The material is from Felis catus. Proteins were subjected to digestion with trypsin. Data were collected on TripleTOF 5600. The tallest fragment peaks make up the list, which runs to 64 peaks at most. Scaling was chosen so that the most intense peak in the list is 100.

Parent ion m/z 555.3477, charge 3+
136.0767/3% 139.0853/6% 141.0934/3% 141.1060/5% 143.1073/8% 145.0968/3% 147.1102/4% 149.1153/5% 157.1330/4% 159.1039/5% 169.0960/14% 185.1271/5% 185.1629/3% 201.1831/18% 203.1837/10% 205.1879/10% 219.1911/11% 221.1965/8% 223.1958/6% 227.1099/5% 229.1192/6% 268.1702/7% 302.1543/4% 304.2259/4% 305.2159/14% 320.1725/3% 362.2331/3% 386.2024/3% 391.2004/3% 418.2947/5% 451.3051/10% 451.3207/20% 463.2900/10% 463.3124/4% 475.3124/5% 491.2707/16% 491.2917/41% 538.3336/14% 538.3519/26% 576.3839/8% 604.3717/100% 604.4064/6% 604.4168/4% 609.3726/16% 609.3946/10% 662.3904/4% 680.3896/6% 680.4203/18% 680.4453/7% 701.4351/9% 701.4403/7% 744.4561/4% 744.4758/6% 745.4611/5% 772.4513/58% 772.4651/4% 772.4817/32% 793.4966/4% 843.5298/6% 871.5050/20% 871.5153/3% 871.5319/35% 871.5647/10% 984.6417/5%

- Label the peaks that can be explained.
  451.32 y1
463.29 a1
491.29 b1
538.35 y2
576.38 a2
604.37 b2
609.39 y3
680.42 y4
701.44 b3
744.48 a4
772.47 b4
793.50 y5
871.53 b5

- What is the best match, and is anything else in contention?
  - (+304.21)-WLPAVIAASK(+304.21) [secure]

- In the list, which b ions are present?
  b1, b2, b3, b4 and b5.